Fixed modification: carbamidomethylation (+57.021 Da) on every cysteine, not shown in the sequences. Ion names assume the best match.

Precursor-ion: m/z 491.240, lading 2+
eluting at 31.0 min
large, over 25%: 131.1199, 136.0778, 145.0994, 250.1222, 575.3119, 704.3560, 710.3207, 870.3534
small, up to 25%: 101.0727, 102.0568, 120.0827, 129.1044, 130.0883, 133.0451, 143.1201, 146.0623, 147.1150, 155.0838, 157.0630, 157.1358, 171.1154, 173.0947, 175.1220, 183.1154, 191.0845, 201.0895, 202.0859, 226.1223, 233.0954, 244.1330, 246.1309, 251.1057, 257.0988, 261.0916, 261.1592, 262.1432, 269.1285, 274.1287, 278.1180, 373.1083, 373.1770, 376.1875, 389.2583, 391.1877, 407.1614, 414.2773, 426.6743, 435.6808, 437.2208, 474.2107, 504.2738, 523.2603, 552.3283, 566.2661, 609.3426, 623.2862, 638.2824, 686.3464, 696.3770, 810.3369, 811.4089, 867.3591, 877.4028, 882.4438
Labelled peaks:
m/z 147.1150: y1
m/z 262.1432: y2
m/z 391.1877: y3
m/z 504.2738: y4
m/z 575.3119: y5
m/z 704.3560: y6
m/z 278.1180: b2
m/z 407.1614: b3
m/z 129.1044: y1-H2O
m/z 130.0883: y1-NH3
m/z 244.1330: y2-H2O
m/z 373.1770: y3-H2O
m/z 686.3464: y6-H2O
m/z 261.0916: b2-NH3
m/z 250.1222: a2
m/z 102.0568: immonium E
m/z 136.0778: immonium Y
Call: NYEALEDK, probability 90%
Mods: none
Molecular formula: C42H64N10O17
Matched intensity: 34%
Cleavages seen: 6 of 7
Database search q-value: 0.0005
Another precursor seems to contribute: LGGDDFDNK/2 at m/z 490.73, with b2 171.1154, y2 261.1592, y3 376.1875, y4 523.2603, y5 638.2824, y7 810.3369, y8 867.3591

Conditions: Experimental condition: material: bacterial cells; medium: meat simulation medium; time: exponential growth phase. Digestion protease: trypsin. Spectra were acquired by HCD fragmentation; the instrument was Q Exactive HF-X.